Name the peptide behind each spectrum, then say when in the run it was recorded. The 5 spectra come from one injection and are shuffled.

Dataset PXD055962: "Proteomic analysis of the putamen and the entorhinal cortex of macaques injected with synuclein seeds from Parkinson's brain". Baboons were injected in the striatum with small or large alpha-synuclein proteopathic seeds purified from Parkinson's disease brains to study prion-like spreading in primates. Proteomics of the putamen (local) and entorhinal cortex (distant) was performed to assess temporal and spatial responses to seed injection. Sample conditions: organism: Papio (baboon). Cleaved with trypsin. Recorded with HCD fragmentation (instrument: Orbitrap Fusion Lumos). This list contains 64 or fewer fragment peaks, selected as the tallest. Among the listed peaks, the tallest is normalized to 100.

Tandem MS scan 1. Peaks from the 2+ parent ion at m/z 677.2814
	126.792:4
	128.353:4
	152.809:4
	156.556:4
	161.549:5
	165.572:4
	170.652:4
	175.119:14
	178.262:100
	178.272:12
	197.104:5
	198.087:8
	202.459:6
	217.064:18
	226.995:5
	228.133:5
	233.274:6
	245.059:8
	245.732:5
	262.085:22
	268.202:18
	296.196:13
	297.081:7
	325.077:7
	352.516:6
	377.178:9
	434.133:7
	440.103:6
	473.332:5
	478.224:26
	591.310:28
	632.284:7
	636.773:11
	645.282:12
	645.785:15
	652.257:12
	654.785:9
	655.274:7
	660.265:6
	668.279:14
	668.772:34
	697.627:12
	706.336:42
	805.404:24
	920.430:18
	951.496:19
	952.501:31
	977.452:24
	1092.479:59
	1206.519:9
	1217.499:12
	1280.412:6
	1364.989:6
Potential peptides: {"M[Oxidation]NN[Deamidated]GDVDLTSDR": 0.99}
Assignments: y1 175.119 | b2-CH4SO 198.087 | b2-NH3 245.059 | b2 262.085 | y3 377.178 | b4 434.133 | y4 478.224 | y5 591.310 | parent-CH4SO^2 645.282 | parent-CH4SO^2 13C 645.785 | parent-H2O^2 668.279 | parent-NH3^2 668.772 | y6 706.336 | y7 805.404 | y8 920.430 | y9 977.452 | y10 1092.479 | y11 1206.519
RT (min): 30.6

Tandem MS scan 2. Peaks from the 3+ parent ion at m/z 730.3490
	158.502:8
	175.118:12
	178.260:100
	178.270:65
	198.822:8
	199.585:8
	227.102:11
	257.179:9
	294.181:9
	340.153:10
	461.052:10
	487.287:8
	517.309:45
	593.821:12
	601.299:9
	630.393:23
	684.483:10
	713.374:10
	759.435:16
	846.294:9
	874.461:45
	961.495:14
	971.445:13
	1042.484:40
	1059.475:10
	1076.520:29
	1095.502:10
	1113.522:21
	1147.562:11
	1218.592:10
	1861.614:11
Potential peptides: {"VETLHDFEAAN[Deamidated]SDELTLQR": 0.99}
Assignments: y1 175.118 | y4 517.309 | y5 630.393 | y6 759.435 | y7 874.461 | y8 961.495 | b8 971.445 | b9 1042.484 | y9 1076.520 | b10-H2O 1095.502 | b10 1113.522 | y10 1147.562 | y11 1218.592
RT (min): 56.0

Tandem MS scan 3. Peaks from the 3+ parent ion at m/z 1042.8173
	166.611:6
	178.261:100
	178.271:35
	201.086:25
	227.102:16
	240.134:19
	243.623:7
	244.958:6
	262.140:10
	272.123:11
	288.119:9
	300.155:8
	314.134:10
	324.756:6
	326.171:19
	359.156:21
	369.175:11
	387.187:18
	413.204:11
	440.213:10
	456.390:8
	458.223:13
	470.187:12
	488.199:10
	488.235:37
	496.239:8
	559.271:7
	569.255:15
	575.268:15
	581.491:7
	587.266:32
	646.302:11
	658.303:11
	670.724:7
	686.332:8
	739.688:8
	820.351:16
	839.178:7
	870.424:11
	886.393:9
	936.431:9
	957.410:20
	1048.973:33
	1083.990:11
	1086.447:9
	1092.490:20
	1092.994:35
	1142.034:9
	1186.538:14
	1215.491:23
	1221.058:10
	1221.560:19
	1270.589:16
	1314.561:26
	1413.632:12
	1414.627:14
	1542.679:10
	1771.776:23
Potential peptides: {"VSAEAEVASVSPEVTQEVVEEHC[Propionamide]ASPEDK": 0.90}
Assignments: internal AE 201.086 | internal PE 227.102 | b3-H2O 240.134 | y2 262.140 | internal AEA 272.123 | internal SAE 288.119 | internal AEV 300.155 | internal SPE 314.134 | internal PEV 326.171 | internal TQE 359.156 | b4-H2O 369.175 | b4 387.187 | internal VSPE 413.204 | b5-H2O 440.213 | b5 458.223 | y4 488.235 | a6 559.271 | b6-H2O 569.255 | y5 575.268 | b6 587.266 | y6 646.302 | b7 686.332 | y7 820.351 | y15^2 886.393 | y8 957.410 | y18^2 1048.973 | y9 1086.447 | y19^2 1092.490 | y19^2 13C 1092.994 | y20^2 1142.034 | y10 1215.491 | y22^2 1221.058 | y22^2 13C 1221.560 | y23^2 1270.589 | y11 1314.561 | y12 1413.632 | y12 13C 1414.627 | y13 1542.679 | y15 1771.776
RT (min): 56.8

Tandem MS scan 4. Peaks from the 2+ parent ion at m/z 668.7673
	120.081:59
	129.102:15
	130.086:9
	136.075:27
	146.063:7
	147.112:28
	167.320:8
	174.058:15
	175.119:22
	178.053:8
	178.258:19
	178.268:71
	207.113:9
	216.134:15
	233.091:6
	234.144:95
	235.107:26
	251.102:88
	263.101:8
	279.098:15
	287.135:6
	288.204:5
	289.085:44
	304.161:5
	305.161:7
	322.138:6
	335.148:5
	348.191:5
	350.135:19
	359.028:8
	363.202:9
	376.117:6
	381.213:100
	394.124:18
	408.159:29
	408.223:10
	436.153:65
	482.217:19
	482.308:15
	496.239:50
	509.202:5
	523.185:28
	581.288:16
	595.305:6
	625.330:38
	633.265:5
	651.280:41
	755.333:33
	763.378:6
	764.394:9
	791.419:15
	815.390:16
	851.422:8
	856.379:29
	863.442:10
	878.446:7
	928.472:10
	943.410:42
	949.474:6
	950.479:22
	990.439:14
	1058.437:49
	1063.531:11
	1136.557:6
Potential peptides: {"DYDSTC[Propionamide]VFC[Carbamidomethyl]R": 0.90}
Assignments: imm. F 120.081 | imm. Y 136.075 | y1 175.119 | a2 251.102 | b2 279.098 | y2 335.148 | b3-H2O 376.117 | b3 394.124 | y3 482.217 | y4 581.288 | y5 755.333 | y6 856.379 | y7 943.410 | y8 1058.437
RT (min): 46.2

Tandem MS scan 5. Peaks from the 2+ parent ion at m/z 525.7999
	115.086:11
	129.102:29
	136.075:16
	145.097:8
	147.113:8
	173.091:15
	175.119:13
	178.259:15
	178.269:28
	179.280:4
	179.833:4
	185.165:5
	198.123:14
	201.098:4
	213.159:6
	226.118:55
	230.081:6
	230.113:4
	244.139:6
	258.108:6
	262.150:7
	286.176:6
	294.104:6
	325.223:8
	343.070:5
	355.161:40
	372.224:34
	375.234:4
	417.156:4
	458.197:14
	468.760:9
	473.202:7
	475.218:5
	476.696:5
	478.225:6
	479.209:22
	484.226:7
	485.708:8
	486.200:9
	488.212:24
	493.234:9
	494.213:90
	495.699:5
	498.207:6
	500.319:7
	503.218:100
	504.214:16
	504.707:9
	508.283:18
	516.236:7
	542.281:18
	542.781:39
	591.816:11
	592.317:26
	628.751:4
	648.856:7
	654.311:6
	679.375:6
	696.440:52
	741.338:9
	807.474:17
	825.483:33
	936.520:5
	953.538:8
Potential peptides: {"PQEPVKPQK": 0.99}
Assignments: y1-H2O 129.102 | y1 147.113 | a2 198.123 | b2 226.118 | internal PVK 325.223 | b3 355.161 | y3 372.224 | y8-NH3^2 468.760 | y4 500.319 | b6 679.375 | y6 696.440 | y7-H2O 807.474 | y7 825.483 | y8-NH3 936.520 | y8 953.538
RT (min): 24.3